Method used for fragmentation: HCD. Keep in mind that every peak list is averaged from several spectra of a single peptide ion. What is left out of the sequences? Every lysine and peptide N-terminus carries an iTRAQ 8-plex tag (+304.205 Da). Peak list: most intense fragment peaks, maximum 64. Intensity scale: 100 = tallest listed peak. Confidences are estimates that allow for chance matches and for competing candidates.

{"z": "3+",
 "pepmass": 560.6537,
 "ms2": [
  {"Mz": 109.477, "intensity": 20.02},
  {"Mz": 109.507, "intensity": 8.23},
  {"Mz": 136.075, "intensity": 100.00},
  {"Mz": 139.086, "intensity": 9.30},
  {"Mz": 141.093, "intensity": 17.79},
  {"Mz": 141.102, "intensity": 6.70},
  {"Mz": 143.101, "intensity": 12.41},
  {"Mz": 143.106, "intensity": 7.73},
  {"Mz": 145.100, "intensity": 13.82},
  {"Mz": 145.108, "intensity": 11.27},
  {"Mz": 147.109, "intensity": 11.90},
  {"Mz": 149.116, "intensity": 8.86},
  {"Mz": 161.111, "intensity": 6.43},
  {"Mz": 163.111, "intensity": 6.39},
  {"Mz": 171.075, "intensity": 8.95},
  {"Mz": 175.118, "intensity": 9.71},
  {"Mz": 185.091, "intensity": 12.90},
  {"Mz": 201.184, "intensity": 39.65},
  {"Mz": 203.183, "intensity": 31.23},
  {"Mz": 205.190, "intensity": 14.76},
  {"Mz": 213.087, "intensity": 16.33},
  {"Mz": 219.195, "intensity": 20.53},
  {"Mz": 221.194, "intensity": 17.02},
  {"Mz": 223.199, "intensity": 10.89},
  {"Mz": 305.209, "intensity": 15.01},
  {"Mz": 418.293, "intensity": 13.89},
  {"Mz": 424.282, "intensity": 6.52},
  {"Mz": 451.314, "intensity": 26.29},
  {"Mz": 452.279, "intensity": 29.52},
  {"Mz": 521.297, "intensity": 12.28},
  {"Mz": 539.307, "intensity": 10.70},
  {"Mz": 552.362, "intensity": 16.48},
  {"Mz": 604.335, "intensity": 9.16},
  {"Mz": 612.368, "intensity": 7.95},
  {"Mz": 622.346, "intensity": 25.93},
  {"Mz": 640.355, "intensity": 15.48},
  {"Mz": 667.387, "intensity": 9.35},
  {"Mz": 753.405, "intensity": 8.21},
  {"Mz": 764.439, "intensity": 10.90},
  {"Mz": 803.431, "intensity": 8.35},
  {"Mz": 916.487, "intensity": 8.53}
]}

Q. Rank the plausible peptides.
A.
  FSTYLPDTK | firm, 99%

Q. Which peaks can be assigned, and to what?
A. 451.314: y1+ | 552.362: y2+ | 667.387: y3+ | 764.439: y4+ | 452.279: b1+ | 539.307: b2+ | 640.355: b3+ | 521.297: b2-H2O+ | 622.346: b3-H2O+ | 424.282: a1+ | 612.368: a3+ | 185.091: internal PD-CO | 213.087: internal PD | 136.075: imm(Y) | 305.209: cleaved tag

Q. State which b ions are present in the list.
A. b1, b2 and b3.

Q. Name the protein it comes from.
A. DEAD-box ATP-dependent RNA helicase 56 (RH56, Q9LFN6), residues 137 to 145; the same sequence is also encoded elsewhere (other genes: 1).

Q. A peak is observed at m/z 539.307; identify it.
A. The ion observed at m/z 539.307 is b2+. It represents the first 2 residues (FS), charge 1+.

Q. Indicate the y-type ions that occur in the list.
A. y1, y2, y3 and y4.